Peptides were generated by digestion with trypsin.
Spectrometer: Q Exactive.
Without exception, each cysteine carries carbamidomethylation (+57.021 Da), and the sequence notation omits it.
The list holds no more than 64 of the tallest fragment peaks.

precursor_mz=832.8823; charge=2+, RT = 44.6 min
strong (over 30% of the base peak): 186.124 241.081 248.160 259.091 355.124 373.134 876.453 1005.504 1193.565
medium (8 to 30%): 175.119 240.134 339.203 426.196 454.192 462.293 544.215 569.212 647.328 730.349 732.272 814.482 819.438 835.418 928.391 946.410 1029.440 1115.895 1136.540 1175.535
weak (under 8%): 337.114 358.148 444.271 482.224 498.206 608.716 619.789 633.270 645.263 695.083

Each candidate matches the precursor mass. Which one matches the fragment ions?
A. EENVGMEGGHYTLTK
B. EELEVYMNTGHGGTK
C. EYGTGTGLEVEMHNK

EENVGMEGGHYTLTK, option A.

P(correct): 0.99
Peak labels:
y(2): 248.160
y(4): 462.293
y(7): 819.438
y(8): 876.453
y(9): 1005.504
y(10): 1136.540
y(11): 1193.565
b(2): 259.091
b(3): 373.134
y(11)-H2O: 1175.535
b(2)-H2O: 241.081
b(3)-H2O: 355.124
b(4)-H2O: 454.192
internal-GHY: 358.148